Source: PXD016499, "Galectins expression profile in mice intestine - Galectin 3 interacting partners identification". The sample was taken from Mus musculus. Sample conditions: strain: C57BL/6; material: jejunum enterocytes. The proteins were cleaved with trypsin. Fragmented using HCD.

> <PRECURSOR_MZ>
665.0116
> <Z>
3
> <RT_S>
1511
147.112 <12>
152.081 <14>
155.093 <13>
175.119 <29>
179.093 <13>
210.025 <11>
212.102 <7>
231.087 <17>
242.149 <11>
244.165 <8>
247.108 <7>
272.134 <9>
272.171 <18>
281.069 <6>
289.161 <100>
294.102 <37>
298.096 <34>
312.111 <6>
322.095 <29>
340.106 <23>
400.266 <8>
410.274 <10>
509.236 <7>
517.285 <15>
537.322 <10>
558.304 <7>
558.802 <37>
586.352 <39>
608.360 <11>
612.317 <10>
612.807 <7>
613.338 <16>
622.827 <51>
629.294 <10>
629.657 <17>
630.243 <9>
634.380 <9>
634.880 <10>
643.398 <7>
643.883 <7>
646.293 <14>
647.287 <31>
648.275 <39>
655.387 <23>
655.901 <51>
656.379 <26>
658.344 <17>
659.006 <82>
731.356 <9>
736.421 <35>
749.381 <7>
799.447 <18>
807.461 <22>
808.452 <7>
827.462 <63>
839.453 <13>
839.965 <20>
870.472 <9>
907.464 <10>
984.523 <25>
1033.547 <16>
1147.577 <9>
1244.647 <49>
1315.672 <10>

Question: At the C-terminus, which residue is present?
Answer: Arginine, symbol R.

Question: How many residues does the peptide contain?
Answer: Its length is 19 residues.

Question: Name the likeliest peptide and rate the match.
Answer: [+42.0106]-HC[+57.0215]PLKAPGGPEAGAAHKPR - very likely

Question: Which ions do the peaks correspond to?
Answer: 175.119: y1 | 272.171: y2 | 400.266: y3 | 537.322: y4 | 608.360: y5 | 736.421: y7 | 807.461: y8 | 1033.547: y10 | 517.285: y10^2+ | 1147.577: y12 | 1244.647: y13 | 622.827: y13^2+ | 1315.672: y14 | 658.344: y14^2+ | 827.462: y17^2+ | 907.464: y18^2+ | 340.106: b2 | 749.381: b6 | 629.294: b12^2+ | 322.095: b2-H2O | 731.356: b6-H2O | 152.081: a1 | 312.111: a2 | 659.006: prec-H2O^3+ | 212.102: int(PGG) | 410.274: int(PLKA) | 509.236: int(PGGPEA)

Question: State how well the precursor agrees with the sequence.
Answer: Since the calculated m/z is 665.0110, the error works out to +0.9 ppm.